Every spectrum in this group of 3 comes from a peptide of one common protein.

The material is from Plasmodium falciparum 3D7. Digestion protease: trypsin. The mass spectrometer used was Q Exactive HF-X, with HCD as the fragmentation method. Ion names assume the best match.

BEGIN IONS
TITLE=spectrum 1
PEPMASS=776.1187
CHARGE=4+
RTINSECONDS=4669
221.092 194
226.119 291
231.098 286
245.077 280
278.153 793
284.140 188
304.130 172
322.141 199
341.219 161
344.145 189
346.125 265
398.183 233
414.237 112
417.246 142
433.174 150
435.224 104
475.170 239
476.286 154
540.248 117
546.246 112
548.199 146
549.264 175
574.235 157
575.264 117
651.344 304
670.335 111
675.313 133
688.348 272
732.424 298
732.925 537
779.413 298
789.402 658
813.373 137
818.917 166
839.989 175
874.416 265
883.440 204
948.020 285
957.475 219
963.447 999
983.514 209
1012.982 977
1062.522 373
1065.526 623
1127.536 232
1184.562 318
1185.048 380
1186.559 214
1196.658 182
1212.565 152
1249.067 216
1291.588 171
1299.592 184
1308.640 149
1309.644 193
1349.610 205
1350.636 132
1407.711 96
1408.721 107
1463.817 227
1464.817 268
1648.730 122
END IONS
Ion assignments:
278.15: y2
540.25: y4
983.51: y8
549.26: y9^2+
1212.57: y10
1349.61: y11
675.31: y11^2+
963.45: y16^2+
1012.98: y17^2+
1062.52: y18^2+
1184.56: y20^2+
1249.07: y21^2+
1299.59: y22^2+
341.22: b4
304.13: int(GYT-H2O)
322.14: int(GYT)
344.15: int(DEV)
346.13: int(TED)
414.24: int(VVSQ)
435.22: int(LGYT)
475.17: int(TEDE)
Sequence: GILGYTEDEVVSQDFVHDNRSSIFDMK, high, 99%

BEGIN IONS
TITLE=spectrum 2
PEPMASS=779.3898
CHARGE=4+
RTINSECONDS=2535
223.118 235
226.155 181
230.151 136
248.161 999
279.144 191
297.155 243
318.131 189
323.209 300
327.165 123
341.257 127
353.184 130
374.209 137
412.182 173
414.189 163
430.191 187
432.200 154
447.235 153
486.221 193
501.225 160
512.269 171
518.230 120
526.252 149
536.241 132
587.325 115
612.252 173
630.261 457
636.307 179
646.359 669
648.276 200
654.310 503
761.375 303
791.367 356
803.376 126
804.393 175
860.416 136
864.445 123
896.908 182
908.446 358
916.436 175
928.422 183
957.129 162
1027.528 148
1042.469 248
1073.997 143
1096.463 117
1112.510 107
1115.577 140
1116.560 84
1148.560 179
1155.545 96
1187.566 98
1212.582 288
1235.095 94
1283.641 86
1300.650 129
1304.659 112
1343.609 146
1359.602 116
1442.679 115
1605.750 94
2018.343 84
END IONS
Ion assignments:
248.16: y2
526.25: y4
654.31: y5
791.37: y6
928.42: y7
1042.47: y8
1155.55: y9
1212.58: y10
1343.61: y11
1442.68: y12
1605.75: y13
803.38: y13^2+
908.45: y15^2+
1074.00: y18^2+
1235.10: y21^2+
341.26: b3
646.36: b6
230.15: y2-H2O
226.16: int(PK)
323.21: int(PPK)
353.18: int(SAPP)
374.21: int(PIY)
Sequence: KVIM[Oxidation]SAPPKDDTPIYVMGINHHQYDTK, high, 99%

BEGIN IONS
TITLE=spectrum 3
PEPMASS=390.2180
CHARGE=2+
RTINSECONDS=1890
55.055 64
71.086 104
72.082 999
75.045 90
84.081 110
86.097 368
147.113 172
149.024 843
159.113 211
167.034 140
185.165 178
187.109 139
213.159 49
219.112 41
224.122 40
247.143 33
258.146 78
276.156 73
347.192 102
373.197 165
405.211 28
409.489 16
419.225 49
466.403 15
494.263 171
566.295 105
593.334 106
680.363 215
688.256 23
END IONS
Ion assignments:
147.11: y1
276.16: y2
347.19: y3
494.26: y4
593.33: y5
680.36: y6
187.11: b2
258.15: y2-H2O
159.11: a2
219.11: int(FA)
247.14: int(VF)
405.21: int(SVFA)
72.08: immonium V
84.08: immonium K-NH3
Sequence: VSVFAEK, high, 99%

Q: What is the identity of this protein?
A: Glyceraldehyde-3-phosphate dehydrogenase (PF3D7_1462800, Q8IKK7).

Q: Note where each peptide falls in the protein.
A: VSVFAEK (74-80), KVIMSAPPKDDTPIYVMGINHHQYDTK (118-144), GILGYTEDEVVSQDFVHDNRSSIFDMK (275-301).

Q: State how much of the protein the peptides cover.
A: 61 of 337 residues covered (18%).